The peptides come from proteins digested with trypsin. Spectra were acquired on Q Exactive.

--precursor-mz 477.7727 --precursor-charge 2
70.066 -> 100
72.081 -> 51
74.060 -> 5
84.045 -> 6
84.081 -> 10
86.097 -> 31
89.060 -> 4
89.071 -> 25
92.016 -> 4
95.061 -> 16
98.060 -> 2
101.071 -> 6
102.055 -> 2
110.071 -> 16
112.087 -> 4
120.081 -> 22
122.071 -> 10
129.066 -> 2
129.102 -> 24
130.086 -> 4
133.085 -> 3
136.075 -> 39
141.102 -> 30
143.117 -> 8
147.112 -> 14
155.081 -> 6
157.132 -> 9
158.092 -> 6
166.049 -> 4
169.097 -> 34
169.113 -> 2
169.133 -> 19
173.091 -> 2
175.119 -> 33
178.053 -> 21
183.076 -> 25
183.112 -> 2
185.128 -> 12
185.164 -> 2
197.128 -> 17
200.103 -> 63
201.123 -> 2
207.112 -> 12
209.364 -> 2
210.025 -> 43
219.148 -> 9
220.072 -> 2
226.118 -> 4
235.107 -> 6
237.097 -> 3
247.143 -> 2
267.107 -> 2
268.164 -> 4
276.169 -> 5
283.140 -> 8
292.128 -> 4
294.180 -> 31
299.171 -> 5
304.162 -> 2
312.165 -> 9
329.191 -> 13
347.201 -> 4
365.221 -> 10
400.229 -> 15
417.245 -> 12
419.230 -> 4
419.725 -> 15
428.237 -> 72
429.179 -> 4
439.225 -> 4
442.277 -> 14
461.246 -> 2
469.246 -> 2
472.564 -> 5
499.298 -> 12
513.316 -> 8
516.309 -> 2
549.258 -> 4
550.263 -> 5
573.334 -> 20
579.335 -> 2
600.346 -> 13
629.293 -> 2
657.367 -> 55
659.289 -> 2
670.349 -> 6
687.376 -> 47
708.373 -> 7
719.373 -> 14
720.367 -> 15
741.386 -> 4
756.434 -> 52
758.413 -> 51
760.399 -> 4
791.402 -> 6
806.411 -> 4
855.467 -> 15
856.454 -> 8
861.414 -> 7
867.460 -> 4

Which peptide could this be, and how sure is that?
VPANGVIER (very high, 99%)

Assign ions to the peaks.
70.066 is imm(P), 72.081 is imm(V), 84.045 is imm(E-H2O), 86.097 is imm(L/I), 102.055 is imm(E), 112.087 is imm(R-NH3), 158.092 is y1-NH3, 169.133 is a2, 175.119 is y1, 197.128 is b2, 268.164 is b3, 283.140 is PAN internal, 304.162 is y2, 417.245 is y3, 419.230 is y8-H2O^2+, 419.725 is y8-NH3^2+, 428.237 is y8^2+, 439.225 is b5, 516.309 is y4, 573.334 is y5, 670.349 is y6-NH3, 687.376 is y6, 741.386 is y7-NH3, 758.413 is y7, 855.467 is y8

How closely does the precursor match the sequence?
With a calculated m/z of 477.7720, the error comes to +1.5 ppm.